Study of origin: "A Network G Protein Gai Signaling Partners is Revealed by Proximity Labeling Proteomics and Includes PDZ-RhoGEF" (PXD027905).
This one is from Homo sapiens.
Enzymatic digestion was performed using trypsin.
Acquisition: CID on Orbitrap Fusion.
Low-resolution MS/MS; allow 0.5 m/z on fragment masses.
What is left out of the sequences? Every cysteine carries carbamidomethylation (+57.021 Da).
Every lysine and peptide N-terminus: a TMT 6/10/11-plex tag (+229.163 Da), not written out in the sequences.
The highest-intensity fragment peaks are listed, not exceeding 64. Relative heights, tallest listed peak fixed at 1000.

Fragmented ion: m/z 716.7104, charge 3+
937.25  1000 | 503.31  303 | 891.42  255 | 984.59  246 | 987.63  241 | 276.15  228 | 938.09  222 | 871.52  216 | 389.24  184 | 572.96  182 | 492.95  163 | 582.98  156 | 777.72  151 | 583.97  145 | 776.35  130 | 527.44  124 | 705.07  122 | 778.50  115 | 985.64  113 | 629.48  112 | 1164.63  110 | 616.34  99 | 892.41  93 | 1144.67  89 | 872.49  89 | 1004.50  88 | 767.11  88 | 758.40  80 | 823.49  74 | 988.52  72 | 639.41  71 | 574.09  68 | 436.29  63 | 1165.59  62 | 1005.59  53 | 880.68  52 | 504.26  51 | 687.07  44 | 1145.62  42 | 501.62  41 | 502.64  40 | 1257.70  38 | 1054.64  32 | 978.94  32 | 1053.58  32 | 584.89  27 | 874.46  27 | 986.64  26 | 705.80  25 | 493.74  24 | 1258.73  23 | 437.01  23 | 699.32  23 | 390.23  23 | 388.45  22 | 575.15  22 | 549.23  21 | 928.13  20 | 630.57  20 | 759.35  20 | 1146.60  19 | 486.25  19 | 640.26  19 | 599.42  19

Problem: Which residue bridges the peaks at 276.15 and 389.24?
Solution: A residue mass of 113.08, that of leucine or isoleucine (L/I), matches the observed gap of 113.09.

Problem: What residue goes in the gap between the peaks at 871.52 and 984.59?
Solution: Subtraction gives 113.07, which matches the residue mass of leucine or isoleucine (L/I) (113.08).

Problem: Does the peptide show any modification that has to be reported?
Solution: No, none.

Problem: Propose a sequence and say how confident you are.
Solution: WLNDLLCLDCLNITR
Reliability: 99%

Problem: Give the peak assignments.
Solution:
937.25 b13^2
503.31 y4
891.42 y7
984.59 b6
987.63 b14^2
276.15 y2
871.52 b5
389.24 y3
572.96 b7^2
492.95 b6^2
582.98 y9^2
776.35 y6
985.64 b6 M+1
629.48 b8^2
1164.63 y9
616.34 y5
892.41 y7 M+1
1144.67 b7
872.49 b5 M+1
1004.50 y8
767.11 b10^2
758.40 b4 or y6-H2O
823.49 b11^2
639.41 y10^2
1165.59 y9 M+1
1005.59 y8 M+1
880.68 b12^2
504.26 y4 M+1
1145.62 b7 M+1
1257.70 b8
874.46 y7-NH3
1258.73 b8 M+1
390.23 y3 M+1

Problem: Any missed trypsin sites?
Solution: None were missed.

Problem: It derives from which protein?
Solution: RNA cytidine acetyltransferase (NAT10, Q9H0A0), residues 480 to 494.

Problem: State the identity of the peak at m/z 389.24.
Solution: The peak at m/z 389.24 is the ion y3, which here means the last 3 residues (ITR), charge 1+.